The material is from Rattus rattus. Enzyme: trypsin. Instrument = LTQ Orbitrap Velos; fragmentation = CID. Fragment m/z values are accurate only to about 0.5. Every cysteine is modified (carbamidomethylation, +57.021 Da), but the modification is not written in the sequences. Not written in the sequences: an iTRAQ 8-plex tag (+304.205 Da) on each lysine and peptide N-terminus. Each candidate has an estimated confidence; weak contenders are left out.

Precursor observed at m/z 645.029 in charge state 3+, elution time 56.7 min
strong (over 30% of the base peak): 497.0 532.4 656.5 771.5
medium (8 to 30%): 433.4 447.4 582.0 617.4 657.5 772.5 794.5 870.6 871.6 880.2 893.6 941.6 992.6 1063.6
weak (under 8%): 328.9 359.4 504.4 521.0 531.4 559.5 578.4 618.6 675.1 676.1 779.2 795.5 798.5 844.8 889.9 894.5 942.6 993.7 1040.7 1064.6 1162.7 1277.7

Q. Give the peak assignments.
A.
359.4	y3
559.5	y5
656.5	y6
328.9	y6 2+
771.5	y7
870.6	y8
941.6	y9
1040.7	y10
521.0	y10 2+
578.4	b2
794.5	b4
893.6	b5
447.4	b5 2+
992.6	b6
497.0	b6 2+
1063.6	b7
532.4	b7 2+
1162.7	b8
582.0	b8 2+
1277.7	b9
844.8	b13 2+
880.2	b14 2+
779.2	b12-H2O 2+
657.5	y6 iso1
772.5	y7 iso1
795.5	b4 iso1
871.6	y8 iso1
894.5	b5 iso1
942.6	y9 iso1
993.7	b6 iso1
1064.6	b7 iso1

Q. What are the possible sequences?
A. CLSEVVAVDPSILAR
Probability correct: 99%
Other possibilities: none

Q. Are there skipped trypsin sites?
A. There are none.

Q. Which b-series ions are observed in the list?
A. b2, b4, b5, b6, b7, b8, b9, b13 and b14.